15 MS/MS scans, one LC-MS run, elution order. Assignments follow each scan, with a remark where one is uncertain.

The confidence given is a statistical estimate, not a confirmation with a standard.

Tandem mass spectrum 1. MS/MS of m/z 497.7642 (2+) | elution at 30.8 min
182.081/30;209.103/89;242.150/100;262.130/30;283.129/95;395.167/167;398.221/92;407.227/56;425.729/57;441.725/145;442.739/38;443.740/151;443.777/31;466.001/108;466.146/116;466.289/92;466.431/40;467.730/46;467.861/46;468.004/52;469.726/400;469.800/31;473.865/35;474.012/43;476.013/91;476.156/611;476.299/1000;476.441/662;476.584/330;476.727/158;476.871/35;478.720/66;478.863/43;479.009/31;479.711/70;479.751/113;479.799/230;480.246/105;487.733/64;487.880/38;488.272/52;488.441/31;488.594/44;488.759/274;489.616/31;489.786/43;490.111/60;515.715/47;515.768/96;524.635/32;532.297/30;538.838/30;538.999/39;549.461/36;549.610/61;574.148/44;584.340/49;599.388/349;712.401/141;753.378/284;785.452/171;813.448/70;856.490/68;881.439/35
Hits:
1. IQKDVQTY (probable)
Interpreted peaks:
182.081  y1
242.150  b2
283.129  y2
398.221  b7-H2O++
407.227  b7++
488.759  precursor-H2O++
584.340  b5
712.401  b6
753.378  y6
813.448  b7
881.439  y7
Probably co-isolated: HAADPIITR, charge 2, m/z 497.28; its peaks: b2 209.103, b4 395.167, y5 599.388, y7 785.452, y8 856.490

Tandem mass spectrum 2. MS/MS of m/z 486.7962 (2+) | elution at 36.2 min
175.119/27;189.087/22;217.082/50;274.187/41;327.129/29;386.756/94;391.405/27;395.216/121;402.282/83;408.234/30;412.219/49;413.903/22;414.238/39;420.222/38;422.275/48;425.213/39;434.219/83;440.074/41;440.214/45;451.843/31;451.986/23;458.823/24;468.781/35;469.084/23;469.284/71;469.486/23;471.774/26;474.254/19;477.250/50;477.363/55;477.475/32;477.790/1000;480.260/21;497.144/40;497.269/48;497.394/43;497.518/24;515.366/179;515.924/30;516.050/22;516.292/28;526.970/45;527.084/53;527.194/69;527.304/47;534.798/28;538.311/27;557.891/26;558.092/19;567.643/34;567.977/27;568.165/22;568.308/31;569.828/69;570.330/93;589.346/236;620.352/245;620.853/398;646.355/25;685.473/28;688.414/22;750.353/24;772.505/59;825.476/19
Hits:
1. EASGILKVR (confident)
Interpreted peaks:
175.119  y1
274.187  y2
327.129  b4-H2O
386.756  y7++
402.282  y3
422.275  y8++
440.214  b5-H2O
477.790  precursor-H2O++
515.366  y4
685.473  y6
772.505  y7

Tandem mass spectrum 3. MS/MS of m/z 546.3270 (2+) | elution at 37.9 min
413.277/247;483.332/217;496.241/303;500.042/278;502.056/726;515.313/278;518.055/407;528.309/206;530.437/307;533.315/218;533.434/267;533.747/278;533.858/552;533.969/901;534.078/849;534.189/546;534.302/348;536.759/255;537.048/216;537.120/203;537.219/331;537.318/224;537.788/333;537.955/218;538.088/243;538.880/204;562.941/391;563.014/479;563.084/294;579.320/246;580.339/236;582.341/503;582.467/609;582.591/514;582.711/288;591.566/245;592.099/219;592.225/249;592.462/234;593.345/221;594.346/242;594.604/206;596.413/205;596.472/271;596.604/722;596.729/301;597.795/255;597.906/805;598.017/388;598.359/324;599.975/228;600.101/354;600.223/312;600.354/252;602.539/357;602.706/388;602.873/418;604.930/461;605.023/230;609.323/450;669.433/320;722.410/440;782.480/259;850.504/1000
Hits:
1. IQKIIGEKY (probable)
Interpreted peaks:
483.332  b4
496.241  y4
537.318  precursor-H2O++
596.413  b5
609.323  y5
722.410  y6
782.480  b7
850.504  y7

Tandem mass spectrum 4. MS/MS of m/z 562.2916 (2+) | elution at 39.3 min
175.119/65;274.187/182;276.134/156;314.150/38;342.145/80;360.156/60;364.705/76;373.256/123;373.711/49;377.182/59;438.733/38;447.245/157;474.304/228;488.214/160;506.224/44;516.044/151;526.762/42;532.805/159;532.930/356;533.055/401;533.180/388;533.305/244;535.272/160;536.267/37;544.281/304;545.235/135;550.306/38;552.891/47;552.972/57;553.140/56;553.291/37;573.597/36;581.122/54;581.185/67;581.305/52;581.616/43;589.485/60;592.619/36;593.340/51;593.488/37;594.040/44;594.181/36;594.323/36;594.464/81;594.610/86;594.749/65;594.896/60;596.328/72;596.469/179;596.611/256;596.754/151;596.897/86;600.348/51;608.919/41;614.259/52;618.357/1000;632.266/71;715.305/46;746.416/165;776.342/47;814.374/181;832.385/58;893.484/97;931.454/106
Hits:
1. ETFQGSTVVR (confident)
Interpreted peaks:
175.119  y1
274.187  y2
360.156  b3-H2O
364.705  y7-H2O++
373.256  y3
373.711  y7++
377.182  internal-TFQ
438.733  y8-NH3++
447.245  y8++
474.304  y4
488.214  b4-H2O
506.224  b4
545.235  b5-H2O
553.291  precursor-H2O++
600.348  y6-H2O
618.357  y6
632.266  b6-H2O
746.416  y7
832.385  b8-H2O
893.484  y8
931.454  b9-H2O

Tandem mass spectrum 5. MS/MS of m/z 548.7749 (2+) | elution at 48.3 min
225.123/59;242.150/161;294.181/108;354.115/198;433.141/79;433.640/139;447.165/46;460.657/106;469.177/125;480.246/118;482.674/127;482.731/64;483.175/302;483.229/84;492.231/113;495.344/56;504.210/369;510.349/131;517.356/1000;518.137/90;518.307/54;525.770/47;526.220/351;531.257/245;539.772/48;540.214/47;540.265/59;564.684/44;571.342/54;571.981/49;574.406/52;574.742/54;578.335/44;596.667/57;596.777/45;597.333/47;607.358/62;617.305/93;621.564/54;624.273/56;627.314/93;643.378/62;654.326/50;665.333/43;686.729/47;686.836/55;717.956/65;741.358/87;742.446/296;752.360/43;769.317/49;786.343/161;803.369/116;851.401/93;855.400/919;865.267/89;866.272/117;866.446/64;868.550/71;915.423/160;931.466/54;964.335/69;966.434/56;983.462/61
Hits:
1. IQNNFGEKF (confident)
Interpreted peaks:
225.123  b2-NH3
242.150  b2
294.181  y2
480.246  y4
483.229  y8-H2O++
492.231  y8++
539.772  precursor-H2O++
540.265  precursor-NH3++
617.305  b5
627.314  y5
741.358  y6
786.343  b7-NH3
803.369  b7
855.400  y7
931.466  b8
966.434  y8-NH3
983.462  y8

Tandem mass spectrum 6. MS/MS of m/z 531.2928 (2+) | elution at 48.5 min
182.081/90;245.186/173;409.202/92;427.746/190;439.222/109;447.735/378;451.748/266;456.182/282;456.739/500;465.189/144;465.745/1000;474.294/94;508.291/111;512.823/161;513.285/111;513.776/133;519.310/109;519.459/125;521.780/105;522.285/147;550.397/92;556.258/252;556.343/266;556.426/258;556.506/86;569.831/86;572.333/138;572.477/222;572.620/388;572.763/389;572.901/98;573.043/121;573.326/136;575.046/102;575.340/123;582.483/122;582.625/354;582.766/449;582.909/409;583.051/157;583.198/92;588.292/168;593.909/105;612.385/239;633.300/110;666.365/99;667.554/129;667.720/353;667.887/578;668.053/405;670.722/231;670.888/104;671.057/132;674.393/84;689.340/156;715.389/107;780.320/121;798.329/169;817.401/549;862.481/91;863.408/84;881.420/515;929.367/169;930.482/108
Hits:
1. AQRMTTQLL (confident)
Interpreted peaks:
245.186  y2
409.202  b7++
456.739  b8-H2O++
465.745  b8++
474.294  y4
522.285  precursor-H2O++
575.340  y5
588.292  b5
689.340  b6
817.401  b7
862.481  y7
930.482  b8

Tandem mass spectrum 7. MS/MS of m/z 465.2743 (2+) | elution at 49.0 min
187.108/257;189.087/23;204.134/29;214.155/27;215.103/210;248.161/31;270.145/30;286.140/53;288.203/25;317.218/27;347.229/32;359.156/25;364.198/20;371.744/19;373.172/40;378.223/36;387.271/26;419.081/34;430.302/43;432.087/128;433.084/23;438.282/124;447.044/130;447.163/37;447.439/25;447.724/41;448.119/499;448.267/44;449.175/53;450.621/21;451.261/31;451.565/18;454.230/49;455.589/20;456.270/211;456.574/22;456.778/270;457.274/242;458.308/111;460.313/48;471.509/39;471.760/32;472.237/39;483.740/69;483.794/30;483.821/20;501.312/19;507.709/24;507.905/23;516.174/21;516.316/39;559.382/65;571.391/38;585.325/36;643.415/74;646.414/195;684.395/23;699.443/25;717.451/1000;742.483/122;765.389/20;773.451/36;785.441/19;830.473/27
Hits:
1. VGSDIAVLR (probable)
Interpreted peaks:
288.203  y2
359.156  b4
378.223  y7-H2O++
387.271  y3
454.230  b5-H2O
456.270  precursor-H2O++
458.308  y4
472.237  b5
571.391  y5
773.451  y7
830.473  y8

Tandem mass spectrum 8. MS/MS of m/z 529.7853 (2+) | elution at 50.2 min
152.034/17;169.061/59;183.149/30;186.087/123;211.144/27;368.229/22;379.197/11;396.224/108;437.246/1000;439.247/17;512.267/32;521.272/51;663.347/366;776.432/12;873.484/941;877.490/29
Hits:
1. GQPIPRVEY (confident)
Interpreted peaks:
169.061  b2-NH3
183.149  internal-PI-CO
186.087  b2
211.144  internal-PI
368.229  a4
379.197  b4-NH3
396.224  b4
437.246  y7++
439.247  b8++
521.272  precursor-NH3++
663.347  y5
776.432  y6
873.484  y7
877.490  b8

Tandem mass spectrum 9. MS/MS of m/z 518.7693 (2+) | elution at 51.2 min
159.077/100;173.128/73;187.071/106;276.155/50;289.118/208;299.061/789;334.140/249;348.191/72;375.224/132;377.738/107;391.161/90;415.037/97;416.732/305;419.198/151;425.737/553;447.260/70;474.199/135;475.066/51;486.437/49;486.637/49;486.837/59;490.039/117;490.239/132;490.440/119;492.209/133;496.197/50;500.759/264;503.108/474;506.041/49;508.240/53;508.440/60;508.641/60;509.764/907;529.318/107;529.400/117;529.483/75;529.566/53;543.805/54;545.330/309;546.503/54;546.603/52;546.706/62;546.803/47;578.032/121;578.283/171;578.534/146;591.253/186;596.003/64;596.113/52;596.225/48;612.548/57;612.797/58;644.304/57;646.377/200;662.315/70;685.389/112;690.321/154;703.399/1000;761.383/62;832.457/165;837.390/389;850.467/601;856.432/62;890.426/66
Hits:
1. DAFGTGIVEK (confident)
Interpreted peaks:
159.077  a2
187.071  b2
276.155  y2
334.140  b3
375.224  y3
391.161  b4
416.732  y8-H2O++
425.737  y8++
474.199  b5-H2O
492.209  b5
509.764  precursor-H2O++
545.330  y5
644.304  b7-H2O
646.377  y6
662.315  b7
685.389  y7-H2O
703.399  y7
761.383  b8
832.457  y8-H2O
850.467  y8
890.426  b9
Probably co-isolated: SLFVSNHAY, charge 2, m/z 519.26; its peaks: b3 348.191, b4 447.260, y5 591.253, y6 690.321, y7 837.390, b8 856.432

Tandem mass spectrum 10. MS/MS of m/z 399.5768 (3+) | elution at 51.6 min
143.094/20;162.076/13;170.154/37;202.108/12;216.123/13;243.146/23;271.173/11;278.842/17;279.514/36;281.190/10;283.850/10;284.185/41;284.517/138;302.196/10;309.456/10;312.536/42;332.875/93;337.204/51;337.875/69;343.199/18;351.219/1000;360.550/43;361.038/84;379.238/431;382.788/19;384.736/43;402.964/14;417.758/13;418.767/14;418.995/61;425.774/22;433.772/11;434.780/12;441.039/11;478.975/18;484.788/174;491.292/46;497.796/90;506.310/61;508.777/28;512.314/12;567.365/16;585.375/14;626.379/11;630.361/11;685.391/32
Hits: no confident match

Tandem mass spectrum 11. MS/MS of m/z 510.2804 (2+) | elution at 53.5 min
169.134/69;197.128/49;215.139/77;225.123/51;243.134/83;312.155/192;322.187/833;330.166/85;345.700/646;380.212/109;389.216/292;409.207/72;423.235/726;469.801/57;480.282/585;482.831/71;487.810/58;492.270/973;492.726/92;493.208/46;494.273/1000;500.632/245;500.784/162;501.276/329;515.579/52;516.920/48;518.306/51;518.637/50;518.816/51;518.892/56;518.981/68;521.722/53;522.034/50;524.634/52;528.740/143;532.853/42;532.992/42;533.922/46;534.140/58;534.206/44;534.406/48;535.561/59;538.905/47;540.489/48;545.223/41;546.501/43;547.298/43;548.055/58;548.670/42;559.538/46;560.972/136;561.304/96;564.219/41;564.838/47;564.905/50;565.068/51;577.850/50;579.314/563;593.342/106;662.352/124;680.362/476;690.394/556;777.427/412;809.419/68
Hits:
1. ELSPVATFR (confident)
Interpreted peaks:
169.134  internal-PV-CO
197.128  internal-PV
215.139  a2
225.123  b2-H2O
243.134  b2
312.155  b3-H2O
322.187  y2
330.166  b3
345.700  y6++
380.212  y7-H2O++
389.216  y7++
409.207  b4-H2O
423.235  y3
494.273  y4
501.276  precursor-H2O++
579.314  b6-H2O
593.342  y5
680.362  b7-H2O
690.394  y6
777.427  y7

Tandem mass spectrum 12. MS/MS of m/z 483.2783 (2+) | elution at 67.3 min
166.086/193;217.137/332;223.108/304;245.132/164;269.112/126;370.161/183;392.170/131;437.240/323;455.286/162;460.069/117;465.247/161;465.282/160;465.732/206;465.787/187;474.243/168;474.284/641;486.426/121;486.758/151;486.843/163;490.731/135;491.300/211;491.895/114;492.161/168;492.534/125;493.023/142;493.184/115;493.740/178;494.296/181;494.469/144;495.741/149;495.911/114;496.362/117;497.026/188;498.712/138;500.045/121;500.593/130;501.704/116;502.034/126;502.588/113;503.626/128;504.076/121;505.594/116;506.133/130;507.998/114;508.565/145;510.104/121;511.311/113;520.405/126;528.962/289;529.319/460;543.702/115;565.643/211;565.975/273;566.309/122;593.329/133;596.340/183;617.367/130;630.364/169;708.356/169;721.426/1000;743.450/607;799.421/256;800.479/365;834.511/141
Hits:
1. MIKGVTLGF (confident)
Interpreted peaks:
166.086  y1
217.137  a2
223.108  y2
245.132  b2
437.240  y4
511.311  b5-H2O
529.319  b5
593.329  y6
630.364  b6
721.426  y7
743.450  b7
800.479  b8
834.511  y8

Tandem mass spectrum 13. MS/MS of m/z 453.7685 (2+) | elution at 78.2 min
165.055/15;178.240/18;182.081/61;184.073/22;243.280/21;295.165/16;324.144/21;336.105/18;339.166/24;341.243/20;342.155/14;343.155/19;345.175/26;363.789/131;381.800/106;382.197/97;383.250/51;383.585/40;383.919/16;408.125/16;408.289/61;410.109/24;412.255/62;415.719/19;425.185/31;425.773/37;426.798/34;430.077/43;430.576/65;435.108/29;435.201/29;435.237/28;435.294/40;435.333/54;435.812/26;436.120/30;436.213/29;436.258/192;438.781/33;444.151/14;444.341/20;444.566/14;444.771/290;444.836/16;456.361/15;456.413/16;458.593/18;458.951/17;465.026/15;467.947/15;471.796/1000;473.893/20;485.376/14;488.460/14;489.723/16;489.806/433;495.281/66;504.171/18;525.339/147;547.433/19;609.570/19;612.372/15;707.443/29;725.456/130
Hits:
1. IQAVLSLY (probable)
Interpreted peaks:
182.081  y1
295.165  y2
382.197  y3
412.255  b4
495.281  y4
525.339  b5
612.372  b6
707.443  b7-H2O
725.456  b7

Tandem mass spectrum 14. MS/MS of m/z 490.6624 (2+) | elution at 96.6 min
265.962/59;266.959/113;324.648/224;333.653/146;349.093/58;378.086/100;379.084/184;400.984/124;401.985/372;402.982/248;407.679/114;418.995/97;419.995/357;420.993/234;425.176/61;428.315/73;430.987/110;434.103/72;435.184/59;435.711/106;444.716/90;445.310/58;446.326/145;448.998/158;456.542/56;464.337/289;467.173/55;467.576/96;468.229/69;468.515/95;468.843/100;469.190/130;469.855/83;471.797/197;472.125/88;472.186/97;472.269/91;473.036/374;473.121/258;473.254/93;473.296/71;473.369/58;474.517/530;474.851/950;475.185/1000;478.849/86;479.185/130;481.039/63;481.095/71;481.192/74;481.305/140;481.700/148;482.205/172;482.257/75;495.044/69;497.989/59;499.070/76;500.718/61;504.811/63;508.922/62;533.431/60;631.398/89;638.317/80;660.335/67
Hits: not identified

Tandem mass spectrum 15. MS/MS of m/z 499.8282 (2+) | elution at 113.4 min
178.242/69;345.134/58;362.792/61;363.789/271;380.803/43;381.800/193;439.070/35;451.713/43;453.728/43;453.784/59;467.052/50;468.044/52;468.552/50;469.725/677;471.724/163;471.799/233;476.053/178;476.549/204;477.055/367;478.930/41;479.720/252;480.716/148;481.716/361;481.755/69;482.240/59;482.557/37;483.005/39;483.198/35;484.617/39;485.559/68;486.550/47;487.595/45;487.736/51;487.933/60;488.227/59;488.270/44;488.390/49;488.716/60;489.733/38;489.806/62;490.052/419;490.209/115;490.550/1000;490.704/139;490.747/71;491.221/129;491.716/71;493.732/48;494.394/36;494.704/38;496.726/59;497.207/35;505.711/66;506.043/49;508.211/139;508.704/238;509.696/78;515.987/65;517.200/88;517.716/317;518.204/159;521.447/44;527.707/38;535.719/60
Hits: no peptide assigned

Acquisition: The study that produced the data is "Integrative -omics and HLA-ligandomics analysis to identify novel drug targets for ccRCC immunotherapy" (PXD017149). Biological source: Homo sapiens. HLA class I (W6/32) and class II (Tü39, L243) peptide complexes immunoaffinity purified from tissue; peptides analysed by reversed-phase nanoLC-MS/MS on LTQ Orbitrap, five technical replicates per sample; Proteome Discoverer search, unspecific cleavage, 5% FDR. Sample conditions: material: non-tumor kidney tissue; clinical group: non-tumor tissue of ccRCC patient. No enzymatic digestion preceded the measurement of these peptides. Instrument = LTQ Orbitrap; fragmentation = CID.